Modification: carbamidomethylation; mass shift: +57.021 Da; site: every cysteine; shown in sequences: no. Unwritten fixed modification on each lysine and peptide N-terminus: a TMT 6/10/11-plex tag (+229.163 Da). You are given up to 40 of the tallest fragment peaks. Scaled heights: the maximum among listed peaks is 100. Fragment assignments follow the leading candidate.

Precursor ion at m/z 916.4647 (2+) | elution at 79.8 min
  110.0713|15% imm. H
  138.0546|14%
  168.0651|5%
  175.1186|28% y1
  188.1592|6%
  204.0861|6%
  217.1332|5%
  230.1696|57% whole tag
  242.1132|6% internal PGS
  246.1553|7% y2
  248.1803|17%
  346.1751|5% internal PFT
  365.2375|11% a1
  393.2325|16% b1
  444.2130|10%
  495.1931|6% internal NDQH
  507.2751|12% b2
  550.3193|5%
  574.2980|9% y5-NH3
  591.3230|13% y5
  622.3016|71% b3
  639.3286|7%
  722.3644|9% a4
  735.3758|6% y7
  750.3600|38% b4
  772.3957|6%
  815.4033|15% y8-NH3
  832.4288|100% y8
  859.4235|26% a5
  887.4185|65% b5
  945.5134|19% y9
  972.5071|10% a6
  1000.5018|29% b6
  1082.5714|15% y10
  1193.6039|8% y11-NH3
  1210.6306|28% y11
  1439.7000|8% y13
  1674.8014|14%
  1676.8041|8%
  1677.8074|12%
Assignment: YNDQHIPGSPFTAR
Match probability: 99%
Modifications: only the fixed ones
Elemental formula: C79[13C]4H123N22[15N]O24
Calculated monoisotopic mass: 1830.9216 Da
Precursor error: -3.7 ppm
Matched intensity: 85%
Cleavages seen: 10 of 13
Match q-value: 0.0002
Observed mass: 1830.915 Da
Order taken from the database: G8-S9, P10-T12

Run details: The biological source of the sample is Mus musculus. Sample details: material: primary lung fibroblasts; tmt channels: control, hypoosmotic, hyperosmotic, low temperature, high temperature (duplicates) mixed in one run. Peptides were produced with trypsin as the protease. MS2 spectra: HCD, acquired on Q Exactive.